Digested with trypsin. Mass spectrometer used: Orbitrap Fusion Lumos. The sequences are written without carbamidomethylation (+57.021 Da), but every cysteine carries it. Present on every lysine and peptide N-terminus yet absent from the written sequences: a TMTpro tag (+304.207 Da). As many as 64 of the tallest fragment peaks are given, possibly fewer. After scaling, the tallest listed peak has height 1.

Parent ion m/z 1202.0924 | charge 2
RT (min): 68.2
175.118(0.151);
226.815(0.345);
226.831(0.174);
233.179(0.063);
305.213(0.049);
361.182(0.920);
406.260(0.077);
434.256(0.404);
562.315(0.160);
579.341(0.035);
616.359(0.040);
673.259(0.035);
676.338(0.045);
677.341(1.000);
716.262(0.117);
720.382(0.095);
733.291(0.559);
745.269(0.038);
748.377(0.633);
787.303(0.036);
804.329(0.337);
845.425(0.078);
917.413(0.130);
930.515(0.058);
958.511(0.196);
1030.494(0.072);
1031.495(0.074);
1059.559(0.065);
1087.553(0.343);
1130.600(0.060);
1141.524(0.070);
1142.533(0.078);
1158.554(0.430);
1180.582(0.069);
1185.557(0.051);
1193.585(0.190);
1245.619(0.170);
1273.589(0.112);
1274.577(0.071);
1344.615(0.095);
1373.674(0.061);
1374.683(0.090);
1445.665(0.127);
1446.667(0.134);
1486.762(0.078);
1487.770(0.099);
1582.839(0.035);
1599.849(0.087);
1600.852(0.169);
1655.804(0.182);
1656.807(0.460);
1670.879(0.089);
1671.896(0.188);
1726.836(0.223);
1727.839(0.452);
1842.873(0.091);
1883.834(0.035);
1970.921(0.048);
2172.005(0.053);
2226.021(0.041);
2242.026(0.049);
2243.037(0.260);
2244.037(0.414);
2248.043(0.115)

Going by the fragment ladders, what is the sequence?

The precursor ion (m/z 1202.0924, charge 2+) has a neutral mass of 2402.170 Da.

The y series goes from the C-terminus, and its starting value is water plus a proton (19.018):
y1 175.118: +156.100 = R
y ion 361.182: +186.064 = a gap that could be W, or A + D, or E + G
y ion 733.291: +372.109 = a stretch of undetermined residues
y ion 804.329: +71.038 = A
y ion 917.413: +113.084 = L/I
y ion 1030.494: +113.081 = L/I
y ion 1158.554: +128.060 = Q
y ion 1273.589: +115.035 = D
y ion 1344.615: +71.026 = A
y ion 1445.665: +101.050 = T
y ion 1655.804: +210.139 = a gap that could be L/I + P
y ion 1726.836: +71.032 = A
Interval from the last y ion to the full peptide (MH+): 676.34 = a stretch of undetermined residues

With a proton (1.007) as the starting point, the b ladder from the N-terminus reads:
b1 434.256: +433.249 = E with the terminal +304.21
b2 562.315: +128.059 = Q
b3 677.341: +115.026 = D
b4 748.377: +71.036 = A
b5 845.425: +97.048 = P
b6 958.511: +113.086 = L/I
b7 1059.559: +101.048 = T
b8 1130.600: +71.041 = A
b9 1245.619: +115.019 = D
b10 1373.674: +128.055 = Q
b11 1486.762: +113.088 = L/I
b12 1599.849: +113.087 = L/I
b13 1670.879: +71.030 = A

So far the sequence reads EQDAPLTADQLLA[372.109 Da][186.064 Da]R, with masses in place of the unread parts. Mass does not tell L from I, so L stands for either.

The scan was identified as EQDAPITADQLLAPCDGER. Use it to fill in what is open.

Gap 372.109 -> PC[+57.0215]D (372.110)
Gap 186.064 -> GE (186.064)
Peptide mass: 2402.171 Da (calculated).

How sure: 99%
Peaks accounted for: 175.12 = y1 +R | 361.18 = y3 +GE | 733.29 = y6 +PCD | 804.33 = y7 +A | 917.41 = y8 +L | 1030.49 = y9 +L | 1158.55 = y10 +Q | 1273.59 = y11 +D | 1344.62 = y12 +A | 1445.67 = y13 +T | 1655.80 = y15 +PI | 1726.84 = y16 +A | 434.26 = b1 +E | 562.32 = b2 +Q | 677.34 = b3 +D | 748.38 = b4 +A | 845.43 = b5 +P | 958.51 = b6 +I | 1059.56 = b7 +T | 1130.60 = b8 +A | 1245.62 = b9 +D | 1373.67 = b10 +Q | 1486.76 = b11 +L | 1599.85 = b12 +L | 1670.88 = b13 +A | 716.26 = y6-NH3 | 787.30 = y7-NH3 | 1141.52 = y10-NH3 | 406.26 = a1 | 720.38 = a4 | 930.52 = a6 | 1193.59 = precursor-NH3^2 | 305.21 = intact tag | 1031.50 = y9 iso1 | 1142.53 = y10-NH3 iso1 | 1374.68 = b10 iso1 | 1446.67 = y13 iso1 | 1487.77 = b11 iso1 | 1727.84 = y16 iso1